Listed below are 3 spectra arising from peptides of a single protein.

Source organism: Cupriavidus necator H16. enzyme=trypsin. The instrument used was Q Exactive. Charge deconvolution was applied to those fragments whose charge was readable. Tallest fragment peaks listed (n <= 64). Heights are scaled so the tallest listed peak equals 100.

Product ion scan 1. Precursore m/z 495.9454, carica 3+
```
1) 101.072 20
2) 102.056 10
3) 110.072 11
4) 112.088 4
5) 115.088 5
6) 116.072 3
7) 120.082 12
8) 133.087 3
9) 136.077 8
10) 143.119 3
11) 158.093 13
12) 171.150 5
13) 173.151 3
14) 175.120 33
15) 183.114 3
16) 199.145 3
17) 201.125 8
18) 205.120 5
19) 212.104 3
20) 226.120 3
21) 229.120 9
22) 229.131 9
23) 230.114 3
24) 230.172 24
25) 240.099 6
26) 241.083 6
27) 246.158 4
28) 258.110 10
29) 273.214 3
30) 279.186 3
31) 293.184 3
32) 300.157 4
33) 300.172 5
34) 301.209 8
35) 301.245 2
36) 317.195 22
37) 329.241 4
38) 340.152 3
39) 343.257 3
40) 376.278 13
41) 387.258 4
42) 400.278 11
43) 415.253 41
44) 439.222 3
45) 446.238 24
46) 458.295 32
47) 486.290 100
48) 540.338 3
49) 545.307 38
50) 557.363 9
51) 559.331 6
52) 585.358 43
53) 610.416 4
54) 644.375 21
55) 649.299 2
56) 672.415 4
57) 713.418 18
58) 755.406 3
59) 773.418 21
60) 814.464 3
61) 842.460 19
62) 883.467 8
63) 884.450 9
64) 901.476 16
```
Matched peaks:
- y1, 175.120
- y2, 246.158
- y3, 317.195
- y4, 446.238
- y5, 545.307
- y6, 644.375
- y7, 773.418
- y8, 901.476
- b1, 301.209
- b2, 415.253
- b3, 486.290
- b4, 585.358
- b5, 713.418
- b6, 842.460
- y1-NH3, 158.093
- y2-NH3, 229.131
- y3-NH3, 300.172
- y7-H2O, 755.406
- y8-H2O, 883.467
- y8-NH3, 884.450
- a1, 273.214
- a2, 387.258
- a3, 458.295
- a4, 557.363
- a6, 814.464
- VV-CO internal, 171.150
- VV internal, 199.145
- EV-CO internal, 201.125
- EV internal, 229.120
- QE-CO internal, 230.114
- QE-H2O internal, 240.099
- QE internal, 258.110
- VEA internal, 300.157
- immonium Q, 101.072
- immonium E, 102.056
- immonium R-NH3, 112.088
- tag ion, 230.172
Interpretation: (+229.16)-ANAVQEVVEAAR
Certainty: secure, 99%
Lower-ranked matches: none

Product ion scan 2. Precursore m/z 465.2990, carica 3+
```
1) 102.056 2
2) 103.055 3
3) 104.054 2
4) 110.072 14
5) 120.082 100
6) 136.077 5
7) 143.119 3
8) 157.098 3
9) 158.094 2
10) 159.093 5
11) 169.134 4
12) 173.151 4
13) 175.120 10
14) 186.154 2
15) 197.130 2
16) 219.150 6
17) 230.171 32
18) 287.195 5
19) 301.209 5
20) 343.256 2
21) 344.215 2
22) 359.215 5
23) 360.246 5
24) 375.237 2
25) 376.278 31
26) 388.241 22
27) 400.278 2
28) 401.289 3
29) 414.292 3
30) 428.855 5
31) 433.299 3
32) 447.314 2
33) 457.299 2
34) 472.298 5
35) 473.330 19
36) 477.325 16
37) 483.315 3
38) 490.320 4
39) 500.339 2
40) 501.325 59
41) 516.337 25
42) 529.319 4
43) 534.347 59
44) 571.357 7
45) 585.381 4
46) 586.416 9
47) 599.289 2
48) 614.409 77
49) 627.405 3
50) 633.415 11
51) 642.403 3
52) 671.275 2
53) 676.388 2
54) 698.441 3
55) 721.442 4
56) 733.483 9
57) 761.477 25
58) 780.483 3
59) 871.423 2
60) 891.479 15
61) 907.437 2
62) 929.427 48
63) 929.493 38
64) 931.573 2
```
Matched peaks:
- y1, 376.278
- y2, 477.325
- y3, 534.347
- y4, 633.415
- y5, 780.483
- b1, 287.195
- b2, 388.241
- b3, 501.325
- b4, 614.409
- b5, 761.477
- y3-H2O, 516.337
- b3-H2O, 483.315
- a2, 360.246
- a3, 473.330
- a4, 586.416
- a5, 733.483
- VG internal, 157.098
- immonium F, 120.082
- tag ion, 230.171
Interpretation: (+229.16)-GTILFVGTK(+229.16)
Certainty: secure, 99%
Lower-ranked matches: none

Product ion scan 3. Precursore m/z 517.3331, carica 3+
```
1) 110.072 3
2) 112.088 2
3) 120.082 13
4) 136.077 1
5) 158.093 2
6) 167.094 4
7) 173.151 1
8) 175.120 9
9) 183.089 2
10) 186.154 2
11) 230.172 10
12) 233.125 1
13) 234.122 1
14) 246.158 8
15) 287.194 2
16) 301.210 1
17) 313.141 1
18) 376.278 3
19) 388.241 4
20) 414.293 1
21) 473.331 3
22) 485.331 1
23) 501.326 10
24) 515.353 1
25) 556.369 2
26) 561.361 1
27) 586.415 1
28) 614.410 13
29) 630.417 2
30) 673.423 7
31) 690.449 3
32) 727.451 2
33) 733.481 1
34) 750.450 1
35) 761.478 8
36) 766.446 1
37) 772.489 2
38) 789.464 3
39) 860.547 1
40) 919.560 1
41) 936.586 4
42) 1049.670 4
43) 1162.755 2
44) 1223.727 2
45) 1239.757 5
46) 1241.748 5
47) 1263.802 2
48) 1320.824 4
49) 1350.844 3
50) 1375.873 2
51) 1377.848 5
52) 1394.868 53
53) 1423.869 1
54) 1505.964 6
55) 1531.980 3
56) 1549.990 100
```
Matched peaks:
- y1, 175.120
- y4, 690.449
- y6, 936.586
- y7, 1049.670
- y8, 1162.755
- y9, 1263.802
- b1, 287.194
- b2, 388.241
- b3, 501.326
- b4, 614.410
- b5, 761.478
- b6, 860.547
- b9, 1375.873
- y1-NH3, 158.093
- y2-NH3, 515.353
- y4-NH3, 673.423
- y5-NH3, 772.489
- y6-NH3, 919.560
- a3, 473.331
- a4, 586.415
- a5, 733.481
- precursor, 1549.990
- immonium R-NH3, 112.088
- immonium F, 120.082
- tag ion, 230.172
Interpretation: (+229.16)-GTILFVGTK(+229.16)R
Certainty: secure, 99%
Lower-ranked matches: none

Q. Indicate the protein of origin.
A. Small ribosomal subunit protein uS2 (rpsB, Q0KA16).

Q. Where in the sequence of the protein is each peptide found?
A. GTILFVGTK (64-72), GTILFVGTKR (64-73), ANAVQEVVEAAR (225-236).

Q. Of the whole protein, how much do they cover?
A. The sequence coverage is 22 of 248 residues, equal to 9%.